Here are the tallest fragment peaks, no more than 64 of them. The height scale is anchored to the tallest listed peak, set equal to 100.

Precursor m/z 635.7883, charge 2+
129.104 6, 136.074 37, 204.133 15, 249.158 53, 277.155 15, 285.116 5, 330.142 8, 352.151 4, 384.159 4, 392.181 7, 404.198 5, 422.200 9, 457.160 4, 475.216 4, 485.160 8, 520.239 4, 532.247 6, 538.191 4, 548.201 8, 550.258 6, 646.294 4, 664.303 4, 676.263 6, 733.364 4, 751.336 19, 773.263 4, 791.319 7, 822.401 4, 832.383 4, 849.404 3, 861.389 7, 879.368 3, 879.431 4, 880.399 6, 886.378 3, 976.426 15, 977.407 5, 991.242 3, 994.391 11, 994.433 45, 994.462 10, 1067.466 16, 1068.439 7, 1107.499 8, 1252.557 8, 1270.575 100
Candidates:
* YLDGASNGAW[Dioxidation]GK (prob. 90%)
Modified residues: dioxidation on W10
Chemical formula: C55H79N15O20
Theoretical neutral mass: 1269.5626 Da
Matched intensity: 68%
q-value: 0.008
Observed mass: 1269.562 Da
Order not fixed by the main ion series: G4-A5, G8-A9, G11-K12
Peak labels: 136.074 = imm Y; 204.133 = y2; 249.158 = a2; 277.155 = b2; 330.142 = internal-GASN; 392.181 = b3; 422.200 = y3; 520.239 = b5; 550.258 = y5; 664.303 = y6; 751.336 = y7; 861.389 = y9-H2O; 976.426 = y10-H2O; 977.407 = y10-NH3; 994.433 = y10; 1107.499 = y11; 1270.575 = prec

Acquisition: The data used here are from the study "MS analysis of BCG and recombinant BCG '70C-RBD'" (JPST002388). Sample conditions: organism: Mycobacterium bovis BCG; medium: Sauton medium; extract: SDS-PAGE gel band, in-gel trypsin digest. Enzymatic digestion was performed using trypsin. Instrument: TripleTOF 5600.